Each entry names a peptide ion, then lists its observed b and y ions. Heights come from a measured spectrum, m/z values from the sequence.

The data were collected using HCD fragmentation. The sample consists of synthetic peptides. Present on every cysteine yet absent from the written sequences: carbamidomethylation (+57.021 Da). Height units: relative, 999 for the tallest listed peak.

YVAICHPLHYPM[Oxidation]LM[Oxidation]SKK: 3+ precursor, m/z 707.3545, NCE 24
929.462; I=999 "y15++"
263.139; I=232 "b2+"
837.402; I=230 "y13++"
893.944; I=176 "y14++"
334.176; I=121 "b3+"
147.113; I=94 "y1+"
757.386; I=93 "y12++"
688.857; I=89 "y11++"
627.808; I=80 "b10++"
546.276; I=75 "b9++"
866.447; I=75 "y7+"
978.996; I=62 "y16++"
923.428; I=50 "b15++"
515.259; I=47 "y8++"
676.334; I=47 "b11++"
987.475; I=43 "b16++"
744.350; I=32 "b6+"

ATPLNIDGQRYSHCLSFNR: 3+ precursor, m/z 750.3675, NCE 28
1039.005; I=999 "y17++"
933.937; I=852 "y15++"
820.373; I=472 "y13++"
762.860; I=425 "y12++"
876.915; I=290 "y14++"
990.479; I=261 "y16++"
173.092; I=201 "b2+"
727.363; I=95 "b13++"
796.377; I=72 "y6+"
636.346; I=49 "y5+"
523.262; I=44 "y4+"
175.119; I=38 "y1+"
933.436; I=34 "y7+"
467.222; I=30 "y7++"
270.145; I=27 "b3+"
670.320; I=27 "y10++"
497.272; I=26 "b5+"
383.229; I=15 "b4+"
610.356; I=14 "b6+"
807.378; I=12 "b14++"
510.738; I=11 "y8++"
592.269; I=10 "y9++"
436.230; I=9 "y3+"

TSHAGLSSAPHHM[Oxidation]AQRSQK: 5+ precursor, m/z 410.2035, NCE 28
618.307; I=999 "y10++"
412.540; I=959 "y10+++"
494.241; I=544 "y13+++"
465.230; I=426 "y12+++"
454.204; I=419 "b5+"
501.251; I=409 "y8++"
569.780; I=317 "y9++"
697.341; I=267 "y12++"
380.189; I=253 "y9+++"
740.857; I=247 "y13++"
741.353; I=231 "b8+"
653.825; I=225 "y11++"
654.321; I=187 "b7+"
567.289; I=168 "b6+"
334.503; I=96 "y8+++"
326.146; I=90 "b3+"
432.721; I=79 "y7++"
574.622; I=74 "y16+++"
147.113; I=68 "y1+"
717.400; I=63 "y6+"
397.183; I=62 "b4+"
864.436; I=46 "y7+"
550.943; I=40 "y15+++"
371.180; I=37 "b8++"
1001.495; I=36 "y8+"
825.910; I=35 "y15++"
327.664; I=34 "b7++"
646.363; I=34 "y5+"
227.606; I=27 "b5++"
531.935; I=26 "y14+++"
284.148; I=18 "b6++"
189.087; I=15 "b2+"
163.577; I=11 "b3++"

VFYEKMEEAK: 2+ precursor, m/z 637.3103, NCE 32
1027.476; I=999 "y8+"
587.776; I=692 "y9++"
514.242; I=616 "y8++"
247.144; I=567 "b2+"
864.413; I=460 "y7+"
735.371; I=398 "y6+"
218.150; I=343 "y2+"
147.113; I=341 "y1+"
607.276; I=324 "y5+"
476.235; I=137 "y4+"
1174.545; I=120 "y9+"
410.207; I=101 "b3+"
347.193; I=95 "y3+"
927.428; I=71 "b7+"
1056.471; I=56 "b8+"
368.189; I=44 "y6++"
539.250; I=36 "b4+"
798.385; I=35 "b6+"
667.345; I=25 "b5+"

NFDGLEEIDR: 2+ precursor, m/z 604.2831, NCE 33
946.448; I=999 "y8+"
831.421; I=681 "y7+"
661.315; I=462 "y5+"
175.119; I=251 "y1+"
262.119; I=226 "b2+"
532.273; I=196 "y4+"
403.230; I=117 "y3+"
774.399; I=111 "y6+"
290.146; I=73 "y2+"
377.146; I=65 "b3+"
434.167; I=44 "b4+"
1093.516; I=37 "y9+"
547.251; I=18 "b5+"
547.262; I=18 "y9++"
676.294; I=5 "b6+"

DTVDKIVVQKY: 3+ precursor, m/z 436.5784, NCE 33
310.176; I=999 "y2+"
182.081; I=525 "y1+"
537.303; I=500 "y4+"
672.356; I=425 "b6+"
217.082; I=415 "b2+"
636.372; I=404 "y5+"
749.456; I=202 "y6+"
496.792; I=202 "y8++"
431.177; I=157 "b4+"
546.327; I=148 "y9++"
439.279; I=115 "y7++"
559.272; I=104 "b5+"
771.425; I=90 "b7+"
992.578; I=66 "y8+"
316.150; I=44 "b3+"
877.551; I=42 "y7+"
269.155; I=35 "y4++"